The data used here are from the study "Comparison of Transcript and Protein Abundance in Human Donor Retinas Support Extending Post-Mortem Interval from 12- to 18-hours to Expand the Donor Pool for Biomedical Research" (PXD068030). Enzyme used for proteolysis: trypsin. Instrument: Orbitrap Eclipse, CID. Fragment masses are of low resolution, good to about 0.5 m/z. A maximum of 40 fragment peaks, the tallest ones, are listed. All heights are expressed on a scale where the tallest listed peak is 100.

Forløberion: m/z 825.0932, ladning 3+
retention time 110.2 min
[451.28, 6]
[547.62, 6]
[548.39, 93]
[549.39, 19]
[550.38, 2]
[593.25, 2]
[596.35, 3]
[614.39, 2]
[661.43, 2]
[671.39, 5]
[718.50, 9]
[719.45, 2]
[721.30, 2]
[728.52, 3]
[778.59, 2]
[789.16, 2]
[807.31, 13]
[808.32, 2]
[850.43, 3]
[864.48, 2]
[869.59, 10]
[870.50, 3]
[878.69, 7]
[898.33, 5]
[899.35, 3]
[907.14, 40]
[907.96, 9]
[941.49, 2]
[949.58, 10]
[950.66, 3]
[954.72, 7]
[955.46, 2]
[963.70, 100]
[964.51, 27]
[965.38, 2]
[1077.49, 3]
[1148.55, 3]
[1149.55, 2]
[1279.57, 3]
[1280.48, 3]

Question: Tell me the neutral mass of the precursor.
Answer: Take the m/z, subtract 1.00728, multiply what remains by 3, and you get 2472.258 Da.

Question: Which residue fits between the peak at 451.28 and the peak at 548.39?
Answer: The difference is 97.11, which corresponds to proline (P), residue mass 97.05.

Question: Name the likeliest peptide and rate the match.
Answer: NSEVYQEVQAMFDTLGIPK(+304.21)
Confidence: 99%

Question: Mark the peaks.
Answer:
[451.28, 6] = y1
[547.62, 6] = unknown
[548.39, 93] = y2
[549.39, 19] = y2 13C
[550.38, 2] = unknown
[593.25, 2] = b5
[596.35, 3] = unknown
[614.39, 2] = unknown
[661.43, 2] = y3
[671.39, 5] = unknown
[718.50, 9] = y4
[719.45, 2] = y4 13C
[721.30, 2] = b6
[728.52, 3] = unknown
[778.59, 2] = unknown
[789.16, 2] = unknown
[807.31, 13] = unknown
[808.32, 2] = unknown
[850.43, 3] = b7
[864.48, 2] = unknown
[869.59, 10] = b15-18^2
[870.50, 3] = unknown
[878.69, 7] = unknown
[898.33, 5] = unknown
[899.35, 3] = unknown
[907.14, 40] = b16^2
[907.96, 9] = unknown
[941.49, 2] = unknown
[949.58, 10] = b8
[950.66, 3] = b8 13C
[954.72, 7] = unknown
[955.46, 2] = unknown
[963.70, 100] = b17^2
[964.51, 27] = unknown
[965.38, 2] = unknown
[1077.49, 3] = b9
[1148.55, 3] = b10
[1149.55, 2] = b10 13C
[1279.57, 3] = b11
[1280.48, 3] = b11 13C